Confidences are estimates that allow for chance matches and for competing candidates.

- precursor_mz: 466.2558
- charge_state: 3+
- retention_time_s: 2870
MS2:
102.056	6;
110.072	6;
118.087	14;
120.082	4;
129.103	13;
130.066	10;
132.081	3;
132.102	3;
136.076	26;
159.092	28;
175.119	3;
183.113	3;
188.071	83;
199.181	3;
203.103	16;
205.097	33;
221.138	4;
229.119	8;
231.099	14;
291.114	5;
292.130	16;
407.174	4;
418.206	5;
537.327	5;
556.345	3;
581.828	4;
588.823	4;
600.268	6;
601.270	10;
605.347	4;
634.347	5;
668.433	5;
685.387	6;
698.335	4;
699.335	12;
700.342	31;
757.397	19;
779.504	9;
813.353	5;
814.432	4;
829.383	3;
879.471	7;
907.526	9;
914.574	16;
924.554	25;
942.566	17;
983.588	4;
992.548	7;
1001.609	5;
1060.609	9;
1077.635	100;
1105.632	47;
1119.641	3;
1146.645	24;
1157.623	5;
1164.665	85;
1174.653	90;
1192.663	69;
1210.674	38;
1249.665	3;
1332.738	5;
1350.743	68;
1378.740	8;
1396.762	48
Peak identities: 1077.635 [a(8)]; 1174.653 [b(9)-18]; 1164.665 [a(9)]; 1192.663 [b(9)]; 1396.762 [precursor]; 1105.632 [b(8)]; 205.097 [y(1)]; 159.092 [Imm-W]; 136.076 [Imm-Y]; 924.554 [b(7)-18]; 942.566 [b(7)]; 292.130 [y(2)]; 914.574 [a(7)]; 779.504 [b(6)]; 537.327 [b(4)-17]; 221.138 [b(3)^2]
Best match: RQRLPKYYSW
Confidence: 99%
Also possible: nothing close
Precursor mass error: +3.2 ppm
Intensity explained: 54%
Cleavages seen: 5 of 9
Protein: KRAB domain-containing protein 4 (KRBOX4, Q5JUW0)
Residues: 140-149
Protein's organism: Homo sapiens
Measured neutral mass: 1395.746 Da
Residues the ladder does not order: R1-R3, L4-K6

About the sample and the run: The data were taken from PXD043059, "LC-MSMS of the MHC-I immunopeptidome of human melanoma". This sample is of Homo sapiens origin. Sample details: extract: MHC class I immunoprecipitated peptides. The samples were not digested with a protease. MS used: orbitrap.